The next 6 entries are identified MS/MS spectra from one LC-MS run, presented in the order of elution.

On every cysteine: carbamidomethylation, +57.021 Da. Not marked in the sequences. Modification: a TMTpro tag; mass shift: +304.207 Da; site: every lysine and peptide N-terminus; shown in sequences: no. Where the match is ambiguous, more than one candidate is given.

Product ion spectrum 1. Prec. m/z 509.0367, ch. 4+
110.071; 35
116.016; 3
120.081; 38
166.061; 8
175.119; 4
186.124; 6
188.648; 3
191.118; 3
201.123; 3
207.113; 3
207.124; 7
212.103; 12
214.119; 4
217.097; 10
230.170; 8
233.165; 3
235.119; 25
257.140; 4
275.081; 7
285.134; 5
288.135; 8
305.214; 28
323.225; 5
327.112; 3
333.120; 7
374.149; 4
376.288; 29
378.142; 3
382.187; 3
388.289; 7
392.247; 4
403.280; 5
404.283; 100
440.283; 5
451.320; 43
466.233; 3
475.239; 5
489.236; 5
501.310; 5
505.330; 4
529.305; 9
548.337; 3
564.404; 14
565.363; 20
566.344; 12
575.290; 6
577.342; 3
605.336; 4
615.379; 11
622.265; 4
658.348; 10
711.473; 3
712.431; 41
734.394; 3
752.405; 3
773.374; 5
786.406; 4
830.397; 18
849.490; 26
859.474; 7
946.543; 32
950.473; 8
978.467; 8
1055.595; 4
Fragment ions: 451.320 -> y1, 565.363 -> y2, 712.431 -> y3, 849.490 -> y4, 946.543 -> y5, 404.283 -> b1, 615.379 -> b3, 548.337 -> y2-NH3, 376.288 -> a1, 186.124 -> int NV-CO, 207.124 -> int PH-CO, 212.103 -> int PN, 214.119 -> int NV, 235.119 -> int PH, 257.140 -> int HF-CO, 275.081 -> int NC, 285.134 -> int HF, 374.149 -> int CNV, 382.187 -> int PHF, 110.071 -> immonium H, 120.081 -> immonium F, 305.214 -> whole tag
Proposed peptides:
- VPNCNVVPHFNK - 99%
Calculated monoisotopic mass: 2032.1173 Da | Error: +0.2 ppm | Intensity explained: 67% | Protein: NEDD8-activating enzyme E1 catalytic subunit (Uba3, Q99MI7) | Taxon: Rattus norvegicus | Observed mass: 2032.118 Da

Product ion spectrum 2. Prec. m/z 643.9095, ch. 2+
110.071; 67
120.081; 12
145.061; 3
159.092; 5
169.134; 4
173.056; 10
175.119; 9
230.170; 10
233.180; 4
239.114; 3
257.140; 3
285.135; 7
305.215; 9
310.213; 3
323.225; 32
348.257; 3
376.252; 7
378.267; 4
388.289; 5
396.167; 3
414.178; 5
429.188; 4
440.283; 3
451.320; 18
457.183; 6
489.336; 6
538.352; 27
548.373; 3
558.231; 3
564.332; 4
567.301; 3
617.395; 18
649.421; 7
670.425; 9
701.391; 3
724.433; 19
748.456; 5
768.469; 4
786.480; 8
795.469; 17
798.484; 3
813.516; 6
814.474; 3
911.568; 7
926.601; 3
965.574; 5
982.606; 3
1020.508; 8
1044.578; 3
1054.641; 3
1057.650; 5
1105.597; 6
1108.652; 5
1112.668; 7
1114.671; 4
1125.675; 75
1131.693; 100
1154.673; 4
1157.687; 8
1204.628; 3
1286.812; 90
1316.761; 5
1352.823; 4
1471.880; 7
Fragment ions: 175.119 -> y1, 670.425 -> y6, 798.484 -> y7, 911.568 -> y8, 376.252 -> b1, 489.336 -> b2, 617.395 -> b3, 813.516 -> b5, 926.601 -> b6, 348.257 -> a1, 1286.812 -> p, 305.215 -> whole tag
Proposed peptides:
- ALQPVLVSR - 90%
Calculated monoisotopic mass: 1285.8043 Da | Error: +0.1 ppm | Intensity explained: 23% | Protein: Lysophosphatidylcholine acyltransferase 2 (Lpcat2, P0C1Q3) | Taxon: Rattus norvegicus | Observed mass: 1285.804 Da

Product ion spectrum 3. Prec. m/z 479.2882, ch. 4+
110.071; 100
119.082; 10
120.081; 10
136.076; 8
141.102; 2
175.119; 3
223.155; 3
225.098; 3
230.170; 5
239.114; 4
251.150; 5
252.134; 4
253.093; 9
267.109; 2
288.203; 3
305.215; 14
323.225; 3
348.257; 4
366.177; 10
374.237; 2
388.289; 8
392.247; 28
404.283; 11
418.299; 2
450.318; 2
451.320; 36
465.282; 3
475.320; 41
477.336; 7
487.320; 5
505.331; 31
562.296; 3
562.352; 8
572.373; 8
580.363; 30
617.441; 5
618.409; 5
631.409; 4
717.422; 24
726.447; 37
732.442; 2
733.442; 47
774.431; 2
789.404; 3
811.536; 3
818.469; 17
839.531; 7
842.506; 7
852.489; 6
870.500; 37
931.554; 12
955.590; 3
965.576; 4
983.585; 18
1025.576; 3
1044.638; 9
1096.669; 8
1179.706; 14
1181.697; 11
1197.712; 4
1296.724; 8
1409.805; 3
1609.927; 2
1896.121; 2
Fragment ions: 451.320 -> y1, 580.363 -> y2, 717.422 -> y3, 818.469 -> y4, 931.554 -> y5, 1044.638 -> y6, 1181.697 -> y7, 1296.724 -> y8, 1409.805 -> y9, 392.247 -> b1, 505.331 -> b2, 618.409 -> b3, 733.442 -> b4, 870.500 -> b5, 983.585 -> b6, 1096.669 -> b7, 1197.712 -> b8, 562.352 -> y2-H2O, 487.320 -> b2-H2O, 852.489 -> b5-H2O, 965.576 -> b6-H2O, 1179.706 -> b8-H2O, 477.336 -> a2, 842.506 -> a5, 955.590 -> a6, 223.155 -> int HL-CO, 225.098 -> int DH-CO, 239.114 -> int TH, 251.150 -> int HL, 253.093 -> int DH, 267.109 -> int HE, 366.177 -> int IDH, 465.282 -> int HLLT, 110.071 -> immonium H, 305.215 -> whole tag
Proposed peptides:
- SIIDHLLTHEK - 99%
Calculated monoisotopic mass: 1913.1231 Da | Error: +0.3 ppm | Intensity explained: 73% | Observed mass: 1913.124 Da

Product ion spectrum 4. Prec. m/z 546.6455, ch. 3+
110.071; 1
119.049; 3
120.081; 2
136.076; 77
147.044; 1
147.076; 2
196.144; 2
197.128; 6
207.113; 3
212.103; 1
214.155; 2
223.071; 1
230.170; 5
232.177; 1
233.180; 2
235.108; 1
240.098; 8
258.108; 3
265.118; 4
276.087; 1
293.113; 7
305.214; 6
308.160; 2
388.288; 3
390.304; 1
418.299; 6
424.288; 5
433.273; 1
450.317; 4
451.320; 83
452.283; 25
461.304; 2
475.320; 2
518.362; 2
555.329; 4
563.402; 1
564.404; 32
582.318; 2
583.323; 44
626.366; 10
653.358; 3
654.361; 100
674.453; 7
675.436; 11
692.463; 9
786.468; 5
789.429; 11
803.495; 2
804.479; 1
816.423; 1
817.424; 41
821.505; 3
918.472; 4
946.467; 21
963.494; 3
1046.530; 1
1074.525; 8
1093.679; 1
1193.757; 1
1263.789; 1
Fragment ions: 451.320 -> y1, 564.404 -> y2, 692.463 -> y3, 821.505 -> y4, 452.283 -> b1, 583.323 -> b2, 654.361 -> b3, 817.424 -> b4, 946.467 -> b5, 1074.525 -> b6, 674.453 -> y3-H2O, 675.436 -> y3-NH3, 803.495 -> y4-H2O, 804.479 -> y4-NH3, 424.288 -> a1, 555.329 -> a2, 626.366 -> a3, 789.429 -> a4, 918.472 -> a5, 1046.530 -> a6, 207.113 -> int AY-CO, 235.108 -> int AY, 240.098 -> int EQ-H2O, 258.108 -> int EQ, 265.118 -> int YE-CO, 293.113 -> int YE, 120.081 -> immonium F, 136.076 -> immonium Y, 305.214 -> whole tag
Proposed peptides:
- FMAYEQIK - 99%
Calculated monoisotopic mass: 1636.9144 Da | Error: +0.2 ppm | Intensity explained: 88% | Protein: Mitochondrial adenyl nucleotide antiporter SLC25A23 (Slc25a23, M0R4V4) | Taxon: Rattus norvegicus | Observed mass: 1636.915 Da

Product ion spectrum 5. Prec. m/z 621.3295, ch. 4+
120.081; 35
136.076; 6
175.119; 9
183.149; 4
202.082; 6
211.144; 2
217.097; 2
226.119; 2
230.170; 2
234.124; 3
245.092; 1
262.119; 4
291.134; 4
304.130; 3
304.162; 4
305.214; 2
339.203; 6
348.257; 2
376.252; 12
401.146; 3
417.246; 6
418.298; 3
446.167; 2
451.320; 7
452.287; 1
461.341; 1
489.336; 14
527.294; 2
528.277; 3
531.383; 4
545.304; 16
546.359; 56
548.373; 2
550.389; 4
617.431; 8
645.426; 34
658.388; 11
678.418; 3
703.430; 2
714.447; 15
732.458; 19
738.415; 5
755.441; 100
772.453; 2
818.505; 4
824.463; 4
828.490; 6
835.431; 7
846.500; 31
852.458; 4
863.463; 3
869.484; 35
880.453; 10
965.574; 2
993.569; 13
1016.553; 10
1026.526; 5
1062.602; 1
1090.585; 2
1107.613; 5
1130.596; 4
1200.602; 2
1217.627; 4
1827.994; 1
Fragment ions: 451.320 -> y1, 548.373 -> y2, 418.298 -> b1, 531.383 -> b2, 703.430 -> b4, 863.463 -> b5, 1026.526 -> b6, 136.076 -> immonium Y, 305.214 -> whole tag
Proposed peptides:
- ILGDCYYCVSGLTQPK - 90%
Calculated monoisotopic mass: 2481.2893 Da | Error: -0.2 ppm | Intensity explained: 6% | Protein: Adenylate cyclase type 1 (Adcy1, A0ABK0LB28) | Taxon: Rattus norvegicus | Observed mass: 2481.289 Da
Likely co-fragmented peptide: AIGVSNFNPLQIER [z=3] - 175.119 -> y1, 304.162 -> y2, 417.246 -> y3, 489.336 -> b2, 545.304 -> y4, 546.359 -> b3, 645.426 -> b4, 658.388 -> y5, 732.458 -> b5, 755.441 -> y6, 846.500 -> b6, 869.484 -> y7, 993.569 -> b7, 1016.553 -> y8, 1107.613 -> b8, 1130.596 -> y9, 1217.627 -> y10

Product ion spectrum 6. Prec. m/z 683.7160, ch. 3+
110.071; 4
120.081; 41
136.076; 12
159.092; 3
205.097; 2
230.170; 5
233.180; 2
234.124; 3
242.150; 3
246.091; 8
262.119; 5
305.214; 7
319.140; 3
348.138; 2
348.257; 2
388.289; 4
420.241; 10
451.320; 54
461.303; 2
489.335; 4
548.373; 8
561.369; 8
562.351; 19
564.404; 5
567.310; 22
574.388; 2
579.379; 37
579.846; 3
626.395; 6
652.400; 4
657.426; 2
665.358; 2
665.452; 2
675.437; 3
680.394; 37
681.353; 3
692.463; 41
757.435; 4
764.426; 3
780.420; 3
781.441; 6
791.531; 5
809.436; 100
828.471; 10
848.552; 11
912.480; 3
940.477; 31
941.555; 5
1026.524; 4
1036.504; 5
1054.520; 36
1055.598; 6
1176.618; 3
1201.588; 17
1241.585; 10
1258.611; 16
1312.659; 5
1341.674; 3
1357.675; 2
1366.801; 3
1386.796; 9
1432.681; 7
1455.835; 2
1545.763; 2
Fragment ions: 451.320 -> y1, 579.379 -> y2, 692.463 -> y3, 791.531 -> y4, 848.552 -> y5, 420.241 -> b1, 567.310 -> b2, 680.394 -> b3, 809.436 -> b4, 940.477 -> b5, 1054.520 -> b6, 1201.588 -> b7, 1258.611 -> b8, 1357.675 -> b9, 561.369 -> y2-H2O, 562.351 -> y2-NH3, 675.437 -> y3-NH3, 1036.504 -> b6-H2O, 1241.585 -> b8-NH3, 652.400 -> a3, 781.441 -> a4, 912.480 -> a5, 1026.524 -> a6, 205.097 -> int FG, 234.124 -> int NF-CO, 242.150 -> int LQ, 246.091 -> int MN, 262.119 -> int NF, 319.140 -> int NFG, 120.081 -> immonium F, 305.214 -> whole tag
Proposed peptides:
- DFLEMNFGVLQK - 99%
Calculated monoisotopic mass: 2048.1262 Da | Error: -0.0 ppm | Intensity explained: 80% | Protein: Kelch repeat and BTB (POZ) domain containing 3 (Predicted), isoform CRA_a (Kbtbd3, A6KQJ4) | Taxon: Rattus norvegicus | Observed mass: 2048.126 Da

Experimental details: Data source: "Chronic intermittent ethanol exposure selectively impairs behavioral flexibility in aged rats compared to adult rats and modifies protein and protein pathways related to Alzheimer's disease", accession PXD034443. The sample was sourced from Rattus norvegicus. Sample conditions: material: hippocampus; time: young adult (8 weeks old at start); tmt mix: ethanol gavage and water gavage rats; fraction: 12. Proteins were proteolysed with trypsin. Analysis was carried out on Q Exactive HF.